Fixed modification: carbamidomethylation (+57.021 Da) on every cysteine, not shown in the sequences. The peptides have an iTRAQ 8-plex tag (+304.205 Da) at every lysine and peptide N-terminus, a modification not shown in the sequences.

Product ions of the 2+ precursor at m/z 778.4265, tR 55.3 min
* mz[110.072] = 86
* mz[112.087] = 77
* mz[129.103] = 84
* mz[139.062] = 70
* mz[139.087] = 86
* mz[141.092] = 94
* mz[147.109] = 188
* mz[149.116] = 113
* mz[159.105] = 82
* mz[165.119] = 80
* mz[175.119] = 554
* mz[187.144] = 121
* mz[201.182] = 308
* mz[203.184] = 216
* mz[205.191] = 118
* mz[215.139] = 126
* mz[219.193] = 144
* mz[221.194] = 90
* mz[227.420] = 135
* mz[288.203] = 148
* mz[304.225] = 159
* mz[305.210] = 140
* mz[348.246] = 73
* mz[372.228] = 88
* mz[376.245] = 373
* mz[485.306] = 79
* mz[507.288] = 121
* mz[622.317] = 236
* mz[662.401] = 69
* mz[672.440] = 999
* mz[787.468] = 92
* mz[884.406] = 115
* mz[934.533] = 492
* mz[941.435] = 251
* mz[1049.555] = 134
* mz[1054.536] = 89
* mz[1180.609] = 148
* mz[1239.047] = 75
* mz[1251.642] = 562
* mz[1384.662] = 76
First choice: AMDFN[Deamidated]GILTIR
How sure: high, 99%
PTMs: deamidation on N5 | Calculated monoisotopic mass: 1554.8383 Da | Share of listed intensity explained: 66% | Backbone bonds with an ion: 9 of 10 | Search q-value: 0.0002 | Measured neutral mass: 1554.838 Da | Stretches of unproven order: L8-T9
Fragment ions:
* mz[110.072] = 86 [unassigned]
* mz[112.087] = 77 [imm(R-17)]
* mz[129.103] = 84 [unassigned]
* mz[139.062] = 70 [unassigned]
* mz[139.087] = 86 [unassigned]
* mz[141.092] = 94 [unassigned]
* mz[147.109] = 188 [unassigned]
* mz[149.116] = 113 [unassigned]
* mz[159.105] = 82 [unassigned]
* mz[165.119] = 80 [unassigned]
* mz[175.119] = 554 [y1]
* mz[187.144] = 121 [internal-LT-28]
* mz[201.182] = 308 [unassigned]
* mz[203.184] = 216 [unassigned]
* mz[205.191] = 118 [unassigned]
* mz[215.139] = 126 [internal-LT]
* mz[219.193] = 144 [unassigned]
* mz[221.194] = 90 [unassigned]
* mz[227.420] = 135 [unassigned]
* mz[288.203] = 148 [y2]
* mz[304.225] = 159 [unassigned]
* mz[305.210] = 140 [unassigned]
* mz[348.246] = 73 [unassigned]
* mz[372.228] = 88 [y3-17]
* mz[376.245] = 373 [b1]
* mz[485.306] = 79 [y4-17]
* mz[507.288] = 121 [b2]
* mz[622.317] = 236 [b3]
* mz[662.401] = 69 [unassigned]
* mz[672.440] = 999 [y6]
* mz[787.468] = 92 [y7]
* mz[884.406] = 115 [b5]
* mz[934.533] = 492 [y8]
* mz[941.435] = 251 [b6]
* mz[1049.555] = 134 [y9]
* mz[1054.536] = 89 [b7]
* mz[1180.609] = 148 [y10]
* mz[1239.047] = 75 [unassigned]
* mz[1251.642] = 562 [b9-17]
* mz[1384.662] = 76 [unassigned]

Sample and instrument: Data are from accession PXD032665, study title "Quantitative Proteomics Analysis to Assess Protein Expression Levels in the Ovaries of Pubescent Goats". The sample analysed here came from Capra hircus. Experimental condition: strain: Anhui white goat; material: ovary; itraq mix: prepubertal and pubertal ovaries. Proteolysis: trypsin. Instrument used: Q Exactive HF.